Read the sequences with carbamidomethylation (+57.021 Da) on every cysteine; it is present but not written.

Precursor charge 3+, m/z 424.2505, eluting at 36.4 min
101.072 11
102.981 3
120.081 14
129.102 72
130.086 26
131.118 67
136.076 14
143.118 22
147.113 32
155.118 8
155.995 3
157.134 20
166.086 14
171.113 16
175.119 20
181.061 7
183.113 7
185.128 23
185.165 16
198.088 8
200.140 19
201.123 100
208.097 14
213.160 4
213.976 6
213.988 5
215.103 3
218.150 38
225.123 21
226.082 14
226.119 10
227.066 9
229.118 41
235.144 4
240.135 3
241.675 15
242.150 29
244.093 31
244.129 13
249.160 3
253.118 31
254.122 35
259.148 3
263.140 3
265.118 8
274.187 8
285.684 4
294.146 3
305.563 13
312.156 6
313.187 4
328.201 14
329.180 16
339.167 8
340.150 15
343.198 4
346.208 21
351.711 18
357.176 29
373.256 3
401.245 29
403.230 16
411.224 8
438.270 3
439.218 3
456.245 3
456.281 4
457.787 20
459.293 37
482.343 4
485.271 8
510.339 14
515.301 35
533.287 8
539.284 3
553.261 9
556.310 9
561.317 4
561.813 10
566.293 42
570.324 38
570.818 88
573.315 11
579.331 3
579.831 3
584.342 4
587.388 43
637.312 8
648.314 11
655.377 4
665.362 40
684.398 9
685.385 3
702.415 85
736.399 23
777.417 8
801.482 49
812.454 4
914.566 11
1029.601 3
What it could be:
1. LQDLVDKLQAK, very strong
Mods: none; Chemical formula: C56H99N15O18; Calculated monoisotopic mass: 1269.7293 Da; Matched intensity: 60%; Bonds covered: 10 of 10; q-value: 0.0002
Fragment annotation: 101.072 imm. Q | 129.102 y1-H2O | 130.086 y1-NH3 | 147.113 y1 | 185.165 LV-CO internal | 200.140 y2-H2O | 201.123 y2-NH3 | 213.160 LV internal | 215.103 VD internal | 218.150 y2 | 225.123 b2-NH3 | 229.118 DL internal | 242.150 b2 | 244.093 QD internal | 244.129 DK internal | 285.684 y5-NH3++ | 313.187 LQA internal | 329.180 a3 | 339.167 b3-H2O | 340.150 b3-NH3 | 343.198 y6-NH3++ | 346.208 y3 | 351.711 y6++ | 357.176 b3 | 401.245 y7++ | 456.245 QDLV internal | 456.281 LVDK internal | 457.787 y8++ | 459.293 y4 | 485.271 DKLQ internal | 515.301 y9++ | 570.324 y10-H2O++ | 570.818 y10-NH3++ | 579.331 y10++ | 579.831 y10++ iso1 | 587.388 y5 | 684.398 y6-H2O | 685.385 y6-NH3 | 702.415 y6 | 801.482 y7 | 812.454 b7 | 914.566 y8 | 1029.601 y9
Probable second peptide in the scan: LAVYIDR, charge 2, m/z 425.25; its peaks: 175.119 y1 | 185.128 b2 | 403.230 y3 | 566.293 y4 | 665.362 y5 | 736.399 y6

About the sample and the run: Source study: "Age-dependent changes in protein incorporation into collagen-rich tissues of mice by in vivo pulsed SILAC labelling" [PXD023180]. Material from Mus musculus was analysed. Recorded for this sample: treatment: pulsed SILAC heavy lysine diet. Protease for the digest: trypsin. Fragmentation mode: HCD.